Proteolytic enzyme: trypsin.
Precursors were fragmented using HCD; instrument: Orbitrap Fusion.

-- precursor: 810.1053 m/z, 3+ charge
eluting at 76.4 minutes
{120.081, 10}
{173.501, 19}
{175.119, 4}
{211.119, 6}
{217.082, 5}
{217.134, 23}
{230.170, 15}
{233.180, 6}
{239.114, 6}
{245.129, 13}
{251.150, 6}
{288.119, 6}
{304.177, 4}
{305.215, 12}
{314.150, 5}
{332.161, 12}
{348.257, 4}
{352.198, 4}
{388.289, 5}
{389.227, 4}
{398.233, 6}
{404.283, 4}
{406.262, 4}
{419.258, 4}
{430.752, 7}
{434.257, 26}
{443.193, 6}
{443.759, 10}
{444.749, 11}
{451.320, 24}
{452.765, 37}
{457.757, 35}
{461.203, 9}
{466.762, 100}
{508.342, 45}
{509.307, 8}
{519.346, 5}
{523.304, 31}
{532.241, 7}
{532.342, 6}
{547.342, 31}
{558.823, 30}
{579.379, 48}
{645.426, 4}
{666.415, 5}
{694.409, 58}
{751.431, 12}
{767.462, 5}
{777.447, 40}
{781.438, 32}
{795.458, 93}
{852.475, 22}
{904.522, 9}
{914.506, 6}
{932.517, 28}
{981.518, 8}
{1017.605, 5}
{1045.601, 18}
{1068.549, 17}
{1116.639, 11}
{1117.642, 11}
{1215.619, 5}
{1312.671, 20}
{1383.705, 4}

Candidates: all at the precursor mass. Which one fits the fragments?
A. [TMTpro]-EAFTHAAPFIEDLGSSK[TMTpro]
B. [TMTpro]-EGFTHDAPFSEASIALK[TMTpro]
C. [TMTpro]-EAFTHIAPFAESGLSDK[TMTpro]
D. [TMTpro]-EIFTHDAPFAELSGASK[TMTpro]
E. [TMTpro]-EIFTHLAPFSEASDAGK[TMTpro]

E - [TMTpro]-EIFTHLAPFSEASDAGK[TMTpro]. Matched b and y ions stand at 2 for A, 2 for B, 2 for C, 9 for D and 20 for E.

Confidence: 0.98
Peak assignments: 451.320 (y1), 508.342 (y2), 579.379 (y3), 781.438 (y5), 852.475 (y6), 981.518 (y7), 1068.549 (y8), 1215.619 (y9), 1312.671 (y10), 1383.705 (y11), 434.257 (b1), 547.342 (b2), 694.409 (b3), 795.458 (b4), 932.517 (b5), 466.762 (b5 2+), 1045.601 (b6), 523.304 (b6 2+), 1116.639 (b7), 558.823 (b7 2+), 777.447 (b4-H2O), 914.506 (b5-H2O), 457.757 (b5-H2O 2+), 406.262 (a1), 519.346 (a2), 666.415 (a3), 767.462 (a4), 904.522 (a5), 1017.605 (a6), 211.119 (internal-TH-CO), 217.082 (internal-SE), 217.134 (internal-PF-CO), 239.114 (internal-TH), 245.129 (internal-PF), 251.150 (internal-HL), 288.119 (internal-SEA), 314.150 (internal-PFS-H2O), 332.161 (internal-PFS), 352.198 (internal-THL), 461.203 (internal-PFSE), 532.241 (internal-PFSEA), 120.081 (immonium F), 305.215 (cleaved tag), 1117.642 (b7 isotope)